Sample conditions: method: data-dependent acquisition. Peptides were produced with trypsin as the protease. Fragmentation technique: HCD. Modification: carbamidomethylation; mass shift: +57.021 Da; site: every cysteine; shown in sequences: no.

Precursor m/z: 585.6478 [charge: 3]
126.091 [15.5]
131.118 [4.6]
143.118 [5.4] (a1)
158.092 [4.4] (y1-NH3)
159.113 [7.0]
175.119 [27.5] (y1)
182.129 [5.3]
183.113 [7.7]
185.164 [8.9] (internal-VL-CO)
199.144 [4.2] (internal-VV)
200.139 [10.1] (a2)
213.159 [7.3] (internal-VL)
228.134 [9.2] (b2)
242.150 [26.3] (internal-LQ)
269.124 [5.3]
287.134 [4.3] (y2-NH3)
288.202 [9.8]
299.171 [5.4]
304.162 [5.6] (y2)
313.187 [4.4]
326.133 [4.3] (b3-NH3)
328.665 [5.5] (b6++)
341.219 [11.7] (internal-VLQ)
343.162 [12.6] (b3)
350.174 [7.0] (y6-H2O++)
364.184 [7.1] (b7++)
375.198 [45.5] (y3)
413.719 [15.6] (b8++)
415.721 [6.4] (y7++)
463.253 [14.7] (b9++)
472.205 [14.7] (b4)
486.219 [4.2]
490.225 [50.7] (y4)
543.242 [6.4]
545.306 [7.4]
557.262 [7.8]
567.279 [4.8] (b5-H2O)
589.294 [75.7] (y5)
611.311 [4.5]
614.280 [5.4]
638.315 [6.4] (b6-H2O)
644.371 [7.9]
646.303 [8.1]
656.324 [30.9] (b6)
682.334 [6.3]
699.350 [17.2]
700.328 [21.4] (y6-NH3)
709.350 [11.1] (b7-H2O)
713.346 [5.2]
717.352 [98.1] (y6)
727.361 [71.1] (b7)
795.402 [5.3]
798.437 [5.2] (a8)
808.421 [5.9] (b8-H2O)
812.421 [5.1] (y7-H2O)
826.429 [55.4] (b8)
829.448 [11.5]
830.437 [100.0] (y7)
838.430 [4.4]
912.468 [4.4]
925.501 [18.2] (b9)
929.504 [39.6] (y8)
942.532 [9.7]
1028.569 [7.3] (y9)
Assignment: (+42.01)-KGDEIAAVVLQVDAER
Reliability: 65%
Competing matches: K(+42.01)GDEIAAVVLQVDAER [25%]
These differ only in where the modification sits.